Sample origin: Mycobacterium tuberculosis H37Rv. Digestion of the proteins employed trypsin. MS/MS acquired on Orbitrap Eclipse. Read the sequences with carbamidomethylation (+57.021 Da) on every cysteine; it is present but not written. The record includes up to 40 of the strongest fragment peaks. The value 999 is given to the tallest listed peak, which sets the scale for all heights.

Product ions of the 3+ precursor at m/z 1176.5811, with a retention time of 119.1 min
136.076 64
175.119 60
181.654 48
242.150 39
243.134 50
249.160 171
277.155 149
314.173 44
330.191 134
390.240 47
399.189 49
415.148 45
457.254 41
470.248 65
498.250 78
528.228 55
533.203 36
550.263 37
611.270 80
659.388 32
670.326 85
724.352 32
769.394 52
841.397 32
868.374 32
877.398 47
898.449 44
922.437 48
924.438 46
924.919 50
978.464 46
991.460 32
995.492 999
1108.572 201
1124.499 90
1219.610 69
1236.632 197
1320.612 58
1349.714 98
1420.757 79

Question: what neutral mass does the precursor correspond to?
3526.721 Da, the result of (m/z minus 1.00728) times 3.

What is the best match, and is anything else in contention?
* YLLCSDGLSDPVSDETILEALQIPEVAESAHR (99%)

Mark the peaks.
136.076 immonium Y; 175.119 y1; 242.150 int LQ; 243.134 int LE; 249.160 a2; 277.155 b2; 314.173 int LEA; 390.240 b3; 399.189 int SDPV; 470.248 y4; 498.250 y9^2; 528.228 int PVSDE; 550.263 b4; 670.326 y6; 769.394 y7; 898.449 y8; 922.437 b8; 978.464 y9-NH3; 991.460 b9-H2O; 995.492 y9; 1108.572 y10; 1124.499 b10; 1219.610 y11-NH3; 1236.632 y11; 1320.612 b12; 1349.714 y12; 1420.757 y13

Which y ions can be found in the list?
y1, y4, y6, y7, y8, y9, y10, y11, y12 and y13.

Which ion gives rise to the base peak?
The ion y9 accounts for m/z 995.492: the last 9 residues (PEVAESAHR), charge 1+.

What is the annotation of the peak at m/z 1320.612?
The peak at m/z 1320.612 comes from b12, that is, the first 12 residues (YLLCSDGLSDPV), charge 1+.

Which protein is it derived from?
Serine/threonine protein phosphatase PstP (pstP, P9WHW5), residues 186 to 217.